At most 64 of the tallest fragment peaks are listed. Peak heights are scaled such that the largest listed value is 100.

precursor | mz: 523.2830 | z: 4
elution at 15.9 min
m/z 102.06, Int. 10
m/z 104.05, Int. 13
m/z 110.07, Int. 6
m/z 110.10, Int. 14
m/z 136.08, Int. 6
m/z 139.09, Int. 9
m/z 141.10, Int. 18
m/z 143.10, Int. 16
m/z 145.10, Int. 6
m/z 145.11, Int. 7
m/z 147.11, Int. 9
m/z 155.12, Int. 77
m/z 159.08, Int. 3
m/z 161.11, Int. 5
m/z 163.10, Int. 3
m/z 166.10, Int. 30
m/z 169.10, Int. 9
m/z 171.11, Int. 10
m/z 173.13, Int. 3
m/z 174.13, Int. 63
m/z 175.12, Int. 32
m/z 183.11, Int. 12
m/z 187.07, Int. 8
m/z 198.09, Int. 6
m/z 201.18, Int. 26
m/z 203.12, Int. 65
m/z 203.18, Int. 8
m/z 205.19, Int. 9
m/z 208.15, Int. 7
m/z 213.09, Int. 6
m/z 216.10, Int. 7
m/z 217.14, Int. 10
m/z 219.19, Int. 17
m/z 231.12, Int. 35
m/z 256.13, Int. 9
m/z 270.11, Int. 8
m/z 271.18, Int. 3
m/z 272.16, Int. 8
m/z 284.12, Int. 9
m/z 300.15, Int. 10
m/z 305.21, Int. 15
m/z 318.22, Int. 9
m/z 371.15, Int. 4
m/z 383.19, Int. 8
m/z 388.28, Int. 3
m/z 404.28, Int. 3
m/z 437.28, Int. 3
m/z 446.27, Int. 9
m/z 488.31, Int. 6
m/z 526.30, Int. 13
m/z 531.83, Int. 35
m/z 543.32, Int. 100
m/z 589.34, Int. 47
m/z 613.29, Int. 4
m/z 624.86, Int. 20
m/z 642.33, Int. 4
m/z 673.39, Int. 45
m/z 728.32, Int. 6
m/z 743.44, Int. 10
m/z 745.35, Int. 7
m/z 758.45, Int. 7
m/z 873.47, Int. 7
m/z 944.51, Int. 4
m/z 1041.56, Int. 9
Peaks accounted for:
- 102.06: imm(E)
- 104.05: imm(M)
- 141.10: internal PA-CO
- 159.08: internal GT
- 169.10: internal PA
- 171.11: internal LG
- 175.12: y1
- 187.07: internal GE
- 198.09: internal TN-H2O
- 203.12: a2
- 216.10: internal TN
- 231.12: b2
- 256.13: internal PGT
- 271.18: y2-NH3
- 272.16: y5++
- 284.12: internal PAD
- 300.15: internal LGE
- 305.21: whole tag
- 371.15: internal PADS
- 446.27: y4
- 488.31: y6++
- 526.30: y5-NH3
- 531.83: y7++
- 543.32: y5
- 589.34: y8++
- 613.29: b6-H2O
- 624.86: y9++
- 673.39: y10++
- 728.32: b7-NH3
- 745.35: b7
Likeliest peptide: VMLGETNPADSK[iTRAQ8plex]PGTIR (secure, 99%)
Calculated mass: 2089.1144 Da; Precursor mass error: -5.5 ppm; Share of listed intensity explained: 57%; Cleavages seen: 9 of 16; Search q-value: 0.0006; Residues whose order the peaks leave open: V1-M2, L3-N7, G14-I16

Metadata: enzyme=trypsin. Instrument = Q Exactive.